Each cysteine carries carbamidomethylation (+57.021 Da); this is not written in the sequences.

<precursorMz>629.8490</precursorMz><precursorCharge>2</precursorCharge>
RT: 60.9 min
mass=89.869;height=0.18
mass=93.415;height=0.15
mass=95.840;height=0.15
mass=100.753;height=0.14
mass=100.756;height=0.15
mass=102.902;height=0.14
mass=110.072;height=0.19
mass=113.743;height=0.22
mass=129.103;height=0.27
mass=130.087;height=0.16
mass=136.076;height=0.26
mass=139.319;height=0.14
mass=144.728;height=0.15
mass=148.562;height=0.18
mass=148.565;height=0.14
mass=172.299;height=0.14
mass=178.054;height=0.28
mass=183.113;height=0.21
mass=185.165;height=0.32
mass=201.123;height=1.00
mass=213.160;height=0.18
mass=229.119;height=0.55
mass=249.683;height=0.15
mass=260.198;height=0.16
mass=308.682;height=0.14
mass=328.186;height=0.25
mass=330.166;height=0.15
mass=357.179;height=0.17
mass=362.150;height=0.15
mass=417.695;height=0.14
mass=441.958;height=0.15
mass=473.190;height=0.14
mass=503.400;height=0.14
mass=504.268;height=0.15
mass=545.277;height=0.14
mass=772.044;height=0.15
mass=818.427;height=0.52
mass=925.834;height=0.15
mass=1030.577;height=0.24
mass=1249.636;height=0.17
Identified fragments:
260.198  y2+
504.268  y4+
818.427  y7+
1030.577  y9+
229.119  b2+
328.186  b3+
129.103  y1-H2O+
130.087  y1-NH3+
201.123  a2+
Putative IDs:
1. EVVISQVDELK [very strong, 98%]
Theoretical neutral mass: 1257.6816 Da
Precursor mass error: +1.4 ppm
Neutral mass: 1257.683 Da
Order not fixed by the main ion series: E1-V2, S5-V7, D8-E9, L10-K11

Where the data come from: Digestion was done with trypsin. The instrument was Q Exactive.